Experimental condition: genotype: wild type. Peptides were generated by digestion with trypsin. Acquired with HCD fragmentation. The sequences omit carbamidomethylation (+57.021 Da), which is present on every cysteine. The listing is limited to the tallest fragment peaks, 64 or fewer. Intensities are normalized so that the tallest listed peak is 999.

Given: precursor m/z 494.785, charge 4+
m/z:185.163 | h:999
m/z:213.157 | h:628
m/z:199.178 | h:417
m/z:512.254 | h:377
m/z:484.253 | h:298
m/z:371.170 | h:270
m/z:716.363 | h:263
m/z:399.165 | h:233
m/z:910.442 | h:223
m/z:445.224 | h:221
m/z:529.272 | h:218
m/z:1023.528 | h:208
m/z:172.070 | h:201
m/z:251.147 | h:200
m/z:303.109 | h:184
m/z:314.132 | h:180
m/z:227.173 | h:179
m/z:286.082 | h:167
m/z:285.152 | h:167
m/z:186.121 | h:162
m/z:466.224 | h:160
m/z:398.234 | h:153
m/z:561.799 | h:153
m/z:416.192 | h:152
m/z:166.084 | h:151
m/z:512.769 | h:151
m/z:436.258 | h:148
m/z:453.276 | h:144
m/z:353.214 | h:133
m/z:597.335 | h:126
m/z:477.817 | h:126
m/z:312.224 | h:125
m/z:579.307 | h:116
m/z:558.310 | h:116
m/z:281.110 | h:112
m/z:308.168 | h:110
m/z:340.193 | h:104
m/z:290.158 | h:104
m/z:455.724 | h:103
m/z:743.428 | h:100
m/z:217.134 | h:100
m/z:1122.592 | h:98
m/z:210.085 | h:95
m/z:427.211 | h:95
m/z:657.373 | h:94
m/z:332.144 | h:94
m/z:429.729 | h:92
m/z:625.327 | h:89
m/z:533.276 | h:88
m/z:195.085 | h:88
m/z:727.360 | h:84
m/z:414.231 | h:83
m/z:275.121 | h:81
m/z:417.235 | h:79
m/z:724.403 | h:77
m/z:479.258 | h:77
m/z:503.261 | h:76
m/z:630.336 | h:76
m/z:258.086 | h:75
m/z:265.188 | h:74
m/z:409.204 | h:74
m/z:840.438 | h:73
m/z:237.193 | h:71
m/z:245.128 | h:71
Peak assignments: 166.084 [y1 +F], 281.110 [y2 +D], 409.204 [y3 +K], 466.224 [y4 +G], 579.307 [y5 +L], 290.158 [y5²⁺], 716.363 [y6 +H], 427.211 [y7²⁺ +H], 910.442 [y8 +G], 455.724 [y8²⁺], 1023.528 [y9 +L], 1122.592 [y10 +V], 561.799 [y10²⁺], 227.173 [b2 +LL], 398.234 [b4 +GN], 529.272 [b5 +M], 503.261 [y9-H2O²⁺], 625.327 [b6-NH3], 724.403 [b7-NH3], 199.178 [a2], 285.152 [internal LGN], 303.109 [internal GNM], 308.168 [internal LGH], 312.224 [internal VIV], 332.144 [internal GHH], 414.231 [internal LGKD], 416.192 [internal LGNM], 436.258 [internal HLGK], 445.224 [internal LGHH]
First choice: LLGNMIVIVLGHHLGKDF
Posterior probability: 99%
Mods: none
Observed mass: 1975.111 Da
Order not fixed by the main ion series: G3-N4, I6-I8